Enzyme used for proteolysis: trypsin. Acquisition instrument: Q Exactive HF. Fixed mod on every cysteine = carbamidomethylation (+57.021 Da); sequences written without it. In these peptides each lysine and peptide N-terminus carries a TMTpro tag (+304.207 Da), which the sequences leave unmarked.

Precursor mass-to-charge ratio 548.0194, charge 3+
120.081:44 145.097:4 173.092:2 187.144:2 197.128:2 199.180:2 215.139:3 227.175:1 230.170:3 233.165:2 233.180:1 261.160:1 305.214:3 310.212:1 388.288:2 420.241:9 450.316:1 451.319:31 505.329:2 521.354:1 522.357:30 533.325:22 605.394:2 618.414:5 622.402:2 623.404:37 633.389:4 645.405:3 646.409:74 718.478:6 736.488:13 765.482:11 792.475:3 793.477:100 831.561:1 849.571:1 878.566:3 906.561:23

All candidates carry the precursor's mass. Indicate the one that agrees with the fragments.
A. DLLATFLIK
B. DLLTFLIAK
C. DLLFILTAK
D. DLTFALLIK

The peptide is DLLFILTAK (C). How many b and y ions match? 4 for A, 5 for B, 10 for C and 3 for D.

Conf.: 0.99
Peak labels: 451.319 is y1 +K; 522.357 is y2 +A; 623.404 is y3 +T; 736.488 is y4 +L; 849.571 is y5 +I; 420.241 is b1 +D; 533.325 is b2 +L; 646.409 is b3 +L; 793.477 is b4 +F; 906.561 is b5 +I; 605.394 is y3-H2O; 718.478 is y4-H2O; 831.561 is y5-H2O; 505.329 is a2; 618.414 is a3; 765.482 is a4; 878.566 is a5; 145.097 is internal TA-CO; 173.092 is internal TA; 187.144 is internal LT-CO; 197.128 is internal LT-H2O; 199.180 is internal LL-CO; 215.139 is internal LT; 227.175 is internal LL; 233.165 is internal LF-CO; 261.160 is internal LF; 120.081 is F immonium; 305.214 is tag ion